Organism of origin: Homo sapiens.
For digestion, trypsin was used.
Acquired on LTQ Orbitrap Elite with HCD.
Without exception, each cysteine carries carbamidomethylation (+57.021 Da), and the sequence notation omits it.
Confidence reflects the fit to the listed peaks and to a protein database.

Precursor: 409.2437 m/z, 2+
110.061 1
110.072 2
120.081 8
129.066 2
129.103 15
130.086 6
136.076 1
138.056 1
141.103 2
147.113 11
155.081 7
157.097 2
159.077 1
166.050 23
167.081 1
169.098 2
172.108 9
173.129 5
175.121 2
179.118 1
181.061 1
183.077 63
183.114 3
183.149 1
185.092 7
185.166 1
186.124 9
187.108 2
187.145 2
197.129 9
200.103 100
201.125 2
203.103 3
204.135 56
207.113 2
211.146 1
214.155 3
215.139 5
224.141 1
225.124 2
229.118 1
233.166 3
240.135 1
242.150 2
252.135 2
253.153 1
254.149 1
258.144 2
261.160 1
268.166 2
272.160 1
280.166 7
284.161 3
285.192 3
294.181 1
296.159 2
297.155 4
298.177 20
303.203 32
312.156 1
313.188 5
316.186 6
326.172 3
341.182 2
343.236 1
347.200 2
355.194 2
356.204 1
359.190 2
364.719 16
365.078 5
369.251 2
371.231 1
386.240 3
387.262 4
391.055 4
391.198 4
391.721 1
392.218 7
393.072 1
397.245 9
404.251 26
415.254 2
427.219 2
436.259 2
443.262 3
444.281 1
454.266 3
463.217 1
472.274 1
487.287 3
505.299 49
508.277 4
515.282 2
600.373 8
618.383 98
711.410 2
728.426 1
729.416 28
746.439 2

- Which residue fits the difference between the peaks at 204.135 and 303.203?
  The match is valine (V): gap 99.068, residue mass 99.068.

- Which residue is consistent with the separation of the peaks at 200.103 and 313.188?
  The separation is 113.085, consistent with leucine or isoleucine (L/I) at residue mass 113.084.

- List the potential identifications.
  AQLTTVGK [99%]

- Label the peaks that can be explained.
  {"129.103": "y1-H2O", "130.086": "y1-NH3", "147.113": "y1", "157.097": "internal VG", "172.108": "a2", "173.129": "internal TV-CO", "183.077": "b2-NH3", "183.114": "internal TV-H2O", "185.092": "internal TT-H2O", "186.124": "y2-H2O", "187.108": "y2-NH3", "187.145": "internal LT-CO", "197.129": "internal LT-H2O", "200.103": "b2", "201.125": "internal TV", "203.103": "internal TT", "204.135": "y2", "214.155": "internal QL-CO", "215.139": "internal LT", "240.135": "internal TVG-H2O", "242.150": "internal QL", "253.153": "y5 2+", "258.144": "internal TVG", "285.192": "a3", "296.159": "b3-NH3", "298.177": "internal LTT-H2O", "303.203": "y3", "313.188": "b3", "316.186": "internal LTT", "359.190": "internal TTVG", "364.719": "y7-H2O 2+", "386.240": "y4-H2O", "404.251": "y4", "415.254": "internal LTTV", "487.287": "y5-H2O", "505.299": "y5", "515.282": "b5", "600.373": "y6-H2O", "618.383": "y6", "728.426": "y7-H2O", "729.416": "y7-NH3", "746.439": "y7"}

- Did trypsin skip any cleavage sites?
  There are none.

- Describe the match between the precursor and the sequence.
  That is an error of +2.8 ppm, since the calculated m/z is 409.2425.

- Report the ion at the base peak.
  The peak at m/z 200.103 is b2: the first 2 residues (AQ), charge 1+.